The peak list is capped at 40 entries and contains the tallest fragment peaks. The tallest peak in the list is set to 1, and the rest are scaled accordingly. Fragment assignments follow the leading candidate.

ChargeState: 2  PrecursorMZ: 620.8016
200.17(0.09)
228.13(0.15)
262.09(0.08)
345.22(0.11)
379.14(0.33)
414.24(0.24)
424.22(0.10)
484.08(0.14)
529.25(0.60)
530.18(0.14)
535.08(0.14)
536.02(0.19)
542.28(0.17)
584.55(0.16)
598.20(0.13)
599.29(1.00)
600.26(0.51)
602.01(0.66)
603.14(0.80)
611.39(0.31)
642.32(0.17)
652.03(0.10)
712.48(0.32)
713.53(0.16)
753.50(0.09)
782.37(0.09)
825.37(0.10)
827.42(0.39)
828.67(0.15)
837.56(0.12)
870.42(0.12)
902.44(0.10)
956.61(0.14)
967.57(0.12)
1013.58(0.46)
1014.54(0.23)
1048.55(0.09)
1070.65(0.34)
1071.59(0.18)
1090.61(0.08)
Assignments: 379.14 y3 +GFR; 542.28 y4 +Y; 599.29 y5 +G; 712.48 y6 +I; 827.42 y7 +D; 956.61 y8 +E; 1013.58 y9 +G; 1070.65 y10 +G; 536.02 y10++; 228.13 b2 +(cam)-LG; 414.24 b4 +GE; 529.25 b5 +D; 642.32 b6 +I; 1048.55 b10-H2O; 200.17 a2; 611.39 prec-H2O++; 530.18 b5 iso1; 600.26 y5 iso1; 713.53 y6 iso1; 1014.54 y9 iso1; 1071.59 y10 iso1
Peptide matches:
#1 (cam)-LGGEDIGYGFR [good]
Modified residues: carbamidomethylation on the N-terminus | Elemental formula: C55H81N15O18 | Theoretical neutral mass: 1239.5884 Da | Intensity explained: 65% | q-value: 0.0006 | Neutral mass: 1239.589 Da

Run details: This one is from Populus tremula x Populus alba. The sample: strain: INRA 717-1B4; material: leaf; extract: chitin bead affinity pull-down, SDS-PAGE gel slice in-gel tryptic digest. The protease used was trypsin. Instrument used: LTQ Orbitrap Velos. The fragment scans are low resolution (about ±0.5 m/z).